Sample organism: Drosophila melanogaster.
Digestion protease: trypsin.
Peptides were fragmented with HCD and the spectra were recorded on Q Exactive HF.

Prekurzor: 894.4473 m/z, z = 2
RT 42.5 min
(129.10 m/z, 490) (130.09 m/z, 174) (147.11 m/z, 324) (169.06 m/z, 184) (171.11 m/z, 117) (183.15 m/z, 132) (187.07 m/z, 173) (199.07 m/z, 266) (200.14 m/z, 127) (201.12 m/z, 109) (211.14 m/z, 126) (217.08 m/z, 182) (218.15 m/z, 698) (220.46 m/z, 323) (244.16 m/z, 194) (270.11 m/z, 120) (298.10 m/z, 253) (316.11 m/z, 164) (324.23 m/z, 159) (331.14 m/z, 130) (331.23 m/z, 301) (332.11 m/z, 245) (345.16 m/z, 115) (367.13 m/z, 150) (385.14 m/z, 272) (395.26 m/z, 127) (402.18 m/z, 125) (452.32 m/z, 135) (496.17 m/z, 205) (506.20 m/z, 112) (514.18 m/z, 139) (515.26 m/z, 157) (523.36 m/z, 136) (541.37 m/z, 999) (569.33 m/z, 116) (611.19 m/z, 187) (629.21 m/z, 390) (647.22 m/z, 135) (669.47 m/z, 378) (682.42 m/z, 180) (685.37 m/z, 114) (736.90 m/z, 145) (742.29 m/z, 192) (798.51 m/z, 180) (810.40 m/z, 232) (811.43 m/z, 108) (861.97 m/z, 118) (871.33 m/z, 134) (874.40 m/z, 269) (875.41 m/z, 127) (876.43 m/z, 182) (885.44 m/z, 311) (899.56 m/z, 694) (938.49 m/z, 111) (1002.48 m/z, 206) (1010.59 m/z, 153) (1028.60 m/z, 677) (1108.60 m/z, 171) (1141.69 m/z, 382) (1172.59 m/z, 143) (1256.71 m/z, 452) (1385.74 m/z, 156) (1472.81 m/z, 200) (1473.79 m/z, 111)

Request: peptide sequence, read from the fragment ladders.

Precursor: m/z 894.4473; charge: 2+; neutral mass: 1786.880 Da.

y ions read from the C-terminal end; the starting point is water plus a proton (19.018):
y1 147.11: +128.09 = K
y2 218.15: +71.04 = A
y3 331.23: +113.08 = L/I
y5 541.37: +210.14 = perhaps L/I + P (order unknown)
y6 669.47: +128.10 = K
y7 798.51: +129.04 = E
y8 899.56: +101.05 = T
y9 1028.60: +129.04 = E
y10 1141.69: +113.09 = L/I
y11 1256.71: +115.02 = D
y12 1385.74: +129.03 = E
From the end of the y ladder to the whole peptide (MH+): 402.15 = a gap, left open

b series | from N-terminus | start H+ (1.007):
b? 187.07: +186.06 = perhaps W, or A + D, or E + G (order unknown)
b? 316.11: +129.04 = E
b? 647.22: +331.11 = a gap, left open

b 316.11 plus y 1385.74 differs from the neutral mass plus two protons by 87.04 = S

Partial sequence: {186.06}ESEDLETEK{210.14}LAK. I and L are not distinguished.

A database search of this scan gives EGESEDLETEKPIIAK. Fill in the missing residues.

186.06 = EG (calculated 186.064)
210.14 = PI (calculated 210.137)
Total: 1786.884 Da calculated, 1786.880 Da from the precursor.

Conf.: 99%
Explained peaks: 147.11: y1, 218.15: y2, 331.23: y3, 541.37: y5, 669.47: y6, 798.51: y7, 899.56: y8, 1028.60: y9, 1141.69: y10, 1256.71: y11, 1385.74: y12, 736.90: y13++, 187.07: b2, 316.11: b3, 647.22: b6, 129.10: y1-H2O, 130.09: y1-NH3, 200.14: y2-H2O, 201.12: y2-NH3, 1010.59: y9-H2O, 169.06: b2-H2O, 298.10: b3-H2O, 385.14: b4-H2O, 514.18: b5-H2O, 629.21: b6-H2O, 742.29: b7-H2O, 871.33: b8-H2O, 885.44: parent-H2O++, 183.15: int. PI-CO, 199.07: int. ES-H2O, 211.14: int. PI, 217.08: int. ES, 324.23: int. PII, 332.11: int. SED, 395.26: int. PIIA, 452.32: int. KPII